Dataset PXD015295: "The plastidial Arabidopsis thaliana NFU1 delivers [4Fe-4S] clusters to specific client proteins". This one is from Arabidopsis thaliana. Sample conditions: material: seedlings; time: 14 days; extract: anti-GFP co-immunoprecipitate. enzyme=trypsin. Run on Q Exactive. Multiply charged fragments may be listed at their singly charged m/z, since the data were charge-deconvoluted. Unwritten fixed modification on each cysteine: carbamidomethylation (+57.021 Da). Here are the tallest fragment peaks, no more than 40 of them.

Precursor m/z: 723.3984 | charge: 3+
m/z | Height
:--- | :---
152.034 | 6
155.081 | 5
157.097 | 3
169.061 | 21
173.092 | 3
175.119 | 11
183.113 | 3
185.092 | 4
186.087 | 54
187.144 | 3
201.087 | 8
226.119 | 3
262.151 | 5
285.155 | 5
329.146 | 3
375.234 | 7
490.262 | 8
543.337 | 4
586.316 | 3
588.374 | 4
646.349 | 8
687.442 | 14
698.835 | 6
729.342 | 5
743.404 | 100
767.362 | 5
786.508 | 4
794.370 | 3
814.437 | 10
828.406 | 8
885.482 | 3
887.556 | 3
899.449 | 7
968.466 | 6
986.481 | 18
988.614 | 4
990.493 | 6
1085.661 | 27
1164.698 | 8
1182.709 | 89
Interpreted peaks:
ion	m/z
internal-SP-28	157.097
a(2)	173.092
internal-SP	185.092
b(2)	201.087
y(11)^2	543.337
y(6)	588.374
y(7)	687.442
b(7)	729.342
y(8)	786.508
b(8)	828.406
y(9)	887.556
b(9)	899.449
b(10)-18	968.466
b(10)	986.481
y(10)	988.614
y(11)	1085.661
y(12)-18	1164.698
y(12)	1182.709
Candidate peptides:
* AEEAKEAVASPPTTVVSAALVK (99%)
PTMs: none | Calculated mass: 2167.1736 Da | Precursor error: -0.1 ppm | Intensity explained: 44% | Observed mass: 2167.173 Da | Order taken from the database: A1-E2, E3-A7, S17-K22